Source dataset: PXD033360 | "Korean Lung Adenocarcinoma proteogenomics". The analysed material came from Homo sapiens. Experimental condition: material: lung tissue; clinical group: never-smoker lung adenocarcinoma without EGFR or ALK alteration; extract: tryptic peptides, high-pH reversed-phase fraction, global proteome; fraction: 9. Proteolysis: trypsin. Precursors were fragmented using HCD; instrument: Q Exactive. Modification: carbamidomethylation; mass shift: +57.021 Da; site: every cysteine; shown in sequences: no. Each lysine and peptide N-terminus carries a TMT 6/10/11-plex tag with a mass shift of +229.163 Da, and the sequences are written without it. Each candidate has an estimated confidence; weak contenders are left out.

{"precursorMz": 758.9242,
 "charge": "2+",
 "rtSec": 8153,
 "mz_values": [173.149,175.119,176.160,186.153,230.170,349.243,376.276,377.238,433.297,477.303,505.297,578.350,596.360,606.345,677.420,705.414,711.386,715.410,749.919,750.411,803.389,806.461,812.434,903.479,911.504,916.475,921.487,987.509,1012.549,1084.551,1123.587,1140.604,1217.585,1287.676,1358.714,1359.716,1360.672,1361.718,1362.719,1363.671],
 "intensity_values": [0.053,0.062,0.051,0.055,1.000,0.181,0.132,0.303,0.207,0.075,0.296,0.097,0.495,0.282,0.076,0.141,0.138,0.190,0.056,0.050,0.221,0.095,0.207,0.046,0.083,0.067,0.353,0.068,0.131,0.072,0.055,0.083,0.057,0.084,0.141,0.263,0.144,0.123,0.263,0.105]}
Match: FQTVTDYGK
ID confidence: 99%
Close rivals: -
Elemental formula: C64[13C]8H111N13[15N]2O20; Backbone bonds with an ion: 8 of 8; Protein's organism: Homo sapiens
Fragment ions:
230.17: tag ion
596.36: y3+
921.49: b6+
377.24: b1+
505.30: b2+
606.35: b3+
812.43: y5+
433.30: y2+
349.24: a1+
705.41: b4+
711.39: y4+
376.28: y1+
1012.55: y7+
578.35: a3+
806.46: b5+
1140.60: y8+
911.50: y6+
677.42: a4+
477.30: a2+
1084.55: b7+
749.92: precursor-H2O++
1123.59: y8-NH3+
750.41: precursor-NH3++
903.48: b6-H2O+